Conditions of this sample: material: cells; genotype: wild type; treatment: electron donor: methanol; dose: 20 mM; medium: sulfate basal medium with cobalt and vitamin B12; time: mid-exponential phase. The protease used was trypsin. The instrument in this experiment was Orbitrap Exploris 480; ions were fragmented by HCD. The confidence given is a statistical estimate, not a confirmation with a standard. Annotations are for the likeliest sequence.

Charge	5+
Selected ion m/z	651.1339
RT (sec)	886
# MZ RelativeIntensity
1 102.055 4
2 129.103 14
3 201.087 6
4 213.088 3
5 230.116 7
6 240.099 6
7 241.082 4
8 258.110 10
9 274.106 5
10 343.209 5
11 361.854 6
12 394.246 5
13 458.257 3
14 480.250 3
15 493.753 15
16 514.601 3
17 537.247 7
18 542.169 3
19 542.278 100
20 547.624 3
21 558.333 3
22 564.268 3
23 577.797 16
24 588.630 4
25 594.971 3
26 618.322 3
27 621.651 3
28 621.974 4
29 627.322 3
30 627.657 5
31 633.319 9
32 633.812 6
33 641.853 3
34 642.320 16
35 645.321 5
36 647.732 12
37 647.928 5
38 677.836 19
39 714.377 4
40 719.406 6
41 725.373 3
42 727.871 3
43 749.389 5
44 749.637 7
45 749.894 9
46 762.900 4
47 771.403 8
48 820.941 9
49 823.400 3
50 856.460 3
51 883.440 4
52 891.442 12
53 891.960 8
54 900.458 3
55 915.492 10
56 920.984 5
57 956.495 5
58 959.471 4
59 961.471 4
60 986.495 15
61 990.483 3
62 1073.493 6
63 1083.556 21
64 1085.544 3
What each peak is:
343.209,y3 +PAR
558.333,y5 +SK
986.495,y9
493.753,y9²⁺
1083.556,y10 +P
542.278,y10²⁺
361.854,y10³⁺
577.797,y11²⁺ +A
642.320,y12²⁺ +E
677.836,y13²⁺ +A
961.471,y19²⁺
258.110,b2 +QE
714.377,b13²⁺
633.319,b18³⁺
633.812,y12-NH3²⁺
240.099,b2-H2O
241.082,b2-NH3
480.250,b9-NH3²⁺
762.900,b14-H2O²⁺
891.442,b17-NH3²⁺
230.116,a2
647.732,prec-NH3⁵⁺
201.087,internal AE
213.088,internal PD
394.246,internal PPAK
102.055,immonium E
647.928,prec-NH3⁵⁺ iso1
Likeliest peptide: QEPPAKPVEPEKPDAANVAEAPPSDESKPAR
Estimated confidence: fairly confident, 90%
Formula: C140H223N39O50; Precursor mass error: +6.9 ppm; Source protein: Clp protease ClpC (C3Y92_06035, A0A4P6HI48); Protein positions: 910-940